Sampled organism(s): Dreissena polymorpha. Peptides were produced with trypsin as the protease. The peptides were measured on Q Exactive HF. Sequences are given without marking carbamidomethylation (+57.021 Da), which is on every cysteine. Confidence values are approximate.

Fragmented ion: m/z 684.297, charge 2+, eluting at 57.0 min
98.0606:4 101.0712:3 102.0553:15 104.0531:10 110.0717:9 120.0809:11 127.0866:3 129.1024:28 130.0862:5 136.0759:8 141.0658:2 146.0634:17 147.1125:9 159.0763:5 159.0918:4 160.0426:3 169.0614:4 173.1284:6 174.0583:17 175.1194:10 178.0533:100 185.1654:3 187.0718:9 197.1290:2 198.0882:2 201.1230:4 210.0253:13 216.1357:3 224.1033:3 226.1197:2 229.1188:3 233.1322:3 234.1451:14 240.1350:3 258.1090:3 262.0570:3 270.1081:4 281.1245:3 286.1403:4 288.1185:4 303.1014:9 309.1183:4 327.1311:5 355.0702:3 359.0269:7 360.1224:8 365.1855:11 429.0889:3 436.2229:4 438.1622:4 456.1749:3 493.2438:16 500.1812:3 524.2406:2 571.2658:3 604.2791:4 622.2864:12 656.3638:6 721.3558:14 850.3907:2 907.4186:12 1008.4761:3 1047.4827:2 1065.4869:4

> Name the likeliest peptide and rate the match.
[Acetyl]-MEGTGEVEGAMSK 0.99

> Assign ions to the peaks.
y1-H2O = 129.1024, a1 = 146.0634, b1 = 174.0583, y5 = 493.2438, imm. E = 102.0553, y7 = 721.3558, y2 = 234.1451, y9 = 907.4186, y6 = 622.2864, y3 = 365.1855, imm. M = 104.0531, y1 = 147.1125, b2 = 303.1014, b3 = 360.1224, y1-NH3 = 130.0862, y11 = 1065.4869, y6-H2O = 604.2791, internal EGT = 288.1185, y4 = 436.2229, internal EGT-H2O = 270.1081, internal GEV = 286.1403, b5-H2O = 500.1812, y2-H2O = 216.1357, y10 = 1008.4761, internal EGA = 258.1090, y8 = 850.3907, y11-H2O²⁺ = 524.2406, y11-H2O = 1047.4827

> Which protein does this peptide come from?
Aspartate--tRNA ligase, cytoplasmic (DPMN_074193, A0A9D3YEV3), residues 1 to 13.

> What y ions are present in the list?
y1, y2, y3, y4, y5, y6, y7, y8, y9, y10 and y11.

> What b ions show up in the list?
b1, b2 and b3.

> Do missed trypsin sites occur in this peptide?
Zero.